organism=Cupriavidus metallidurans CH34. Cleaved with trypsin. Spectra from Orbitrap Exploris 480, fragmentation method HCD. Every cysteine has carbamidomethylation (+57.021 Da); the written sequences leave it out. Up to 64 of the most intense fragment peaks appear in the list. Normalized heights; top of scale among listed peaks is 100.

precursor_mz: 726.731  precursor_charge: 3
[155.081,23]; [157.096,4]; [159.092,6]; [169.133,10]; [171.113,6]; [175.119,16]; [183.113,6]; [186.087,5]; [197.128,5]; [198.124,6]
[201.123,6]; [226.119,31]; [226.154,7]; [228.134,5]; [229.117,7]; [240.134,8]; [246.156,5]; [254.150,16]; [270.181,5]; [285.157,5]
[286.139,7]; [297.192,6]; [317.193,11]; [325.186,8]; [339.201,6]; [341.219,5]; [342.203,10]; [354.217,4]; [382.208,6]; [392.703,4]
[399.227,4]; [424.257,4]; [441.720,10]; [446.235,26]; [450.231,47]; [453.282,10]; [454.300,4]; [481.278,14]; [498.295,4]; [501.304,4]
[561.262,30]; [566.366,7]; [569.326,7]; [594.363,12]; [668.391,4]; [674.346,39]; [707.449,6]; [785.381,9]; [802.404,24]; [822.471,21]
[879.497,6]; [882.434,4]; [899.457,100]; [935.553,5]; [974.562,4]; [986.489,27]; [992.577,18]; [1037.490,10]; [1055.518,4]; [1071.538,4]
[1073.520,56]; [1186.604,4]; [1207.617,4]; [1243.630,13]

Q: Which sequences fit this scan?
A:
1) GPVAGVLLDLGISSPQIDEAAR	near certain

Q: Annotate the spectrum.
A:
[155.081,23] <b2>; [157.096,4] <int(GV)>; [159.092,6] <?>; [169.133,10] <int(PV-CO)>; [171.113,6] <int(VA)>; [175.119,16] <y1>; [183.113,6] <int(IS-H2O)>; [186.087,5] <?>; [197.128,5] <int(PV)>; [198.124,6] <int(PQ-CO)>
[201.123,6] <int(IS)>; [226.119,31] <int(PQ)>; [226.154,7] <a3>; [228.134,5] <int(VAG)>; [229.117,7] <int(LD)>; [240.134,8] <?>; [246.156,5] <y2>; [254.150,16] <b3>; [270.181,5] <int(GVL)>; [285.157,5] <?>
[286.139,7] <int(DLG)>; [297.192,6] <a4>; [317.193,11] <y3>; [325.186,8] <b4>; [339.201,6] <int(PQI)>; [341.219,5] <int(AGVL)>; [342.203,10] <int(LLD)>; [354.217,4] <?>; [382.208,6] <b5>; [392.703,4] <y7-H2O 2+>
[399.227,4] <?>; [424.257,4] <int(PVAGV)>; [441.720,10] <y8-NH3 2+>; [446.235,26] <y4>; [450.231,47] <y8 2+>; [453.282,10] <a6>; [454.300,4] <?>; [481.278,14] <b6>; [498.295,4] <?>; [501.304,4] <?>
[561.262,30] <y5>; [566.366,7] <a7>; [569.326,7] <?>; [594.363,12] <b7>; [668.391,4] <?>; [674.346,39] <y6>; [707.449,6] <b8>; [785.381,9] <y7-NH3>; [802.404,24] <y7>; [822.471,21] <b9>
[879.497,6] <?>; [882.434,4] <y8-NH3>; [899.457,100] <y8>; [935.553,5] <b10>; [974.562,4] <b11-H2O>; [986.489,27] <y9>; [992.577,18] <b11>; [1037.490,10] <?>; [1055.518,4] <y10-H2O>; [1071.538,4] <?>
[1073.520,56] <y10>; [1186.604,4] <y11>; [1207.617,4] <?>; [1243.630,13] <y12>